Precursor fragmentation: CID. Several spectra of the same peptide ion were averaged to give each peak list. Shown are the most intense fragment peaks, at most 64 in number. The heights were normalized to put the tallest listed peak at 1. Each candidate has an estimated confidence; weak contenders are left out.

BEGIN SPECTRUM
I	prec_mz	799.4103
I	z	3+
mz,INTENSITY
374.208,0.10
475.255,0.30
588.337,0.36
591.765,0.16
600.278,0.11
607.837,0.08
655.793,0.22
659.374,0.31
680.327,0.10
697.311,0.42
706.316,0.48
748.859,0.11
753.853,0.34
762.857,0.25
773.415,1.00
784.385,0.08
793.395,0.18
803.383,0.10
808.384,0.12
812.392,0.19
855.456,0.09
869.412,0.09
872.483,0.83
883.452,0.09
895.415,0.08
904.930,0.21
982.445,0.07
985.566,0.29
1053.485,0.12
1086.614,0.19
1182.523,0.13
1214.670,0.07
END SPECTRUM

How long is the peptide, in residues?
The peptide is 24 residues long.

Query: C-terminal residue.
R (arginine).

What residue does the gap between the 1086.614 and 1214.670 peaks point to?
gap=128.056; residue=glutamine (Q); residue mass=128.059

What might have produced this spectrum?
* VSGHGLEGASSAEQTLVNALTQAR (prob. 99%)

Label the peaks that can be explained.
773.415 is y7, 872.483 is y8, 706.316 is b15(2+), 697.311 is b15-H2O(2+), 588.337 is y5, 753.853 is b16-H2O(2+), 659.374 is y6, 475.255 is y4, 985.566 is y9, 762.857 is b16(2+), 655.793 is b14(2+), 904.930 is b19(2+), 812.392 is b17(2+), 1086.614 is y10, 793.395 is prec-H2O(3+), 591.765 is b13(2+), 1182.523 is b13, 1053.485 is b12, 808.384 is b9, 374.208 is y3, 803.383 is b17-H2O(2+), 680.327 is b7, 869.412 is b18(2+), 855.456 is y8-NH3, 607.837 is y11(2+), 895.415 is b10, 1214.670 is y11, 982.445 is b11

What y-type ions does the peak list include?
y3, y4, y5, y6, y7, y8, y9, y10 and y11.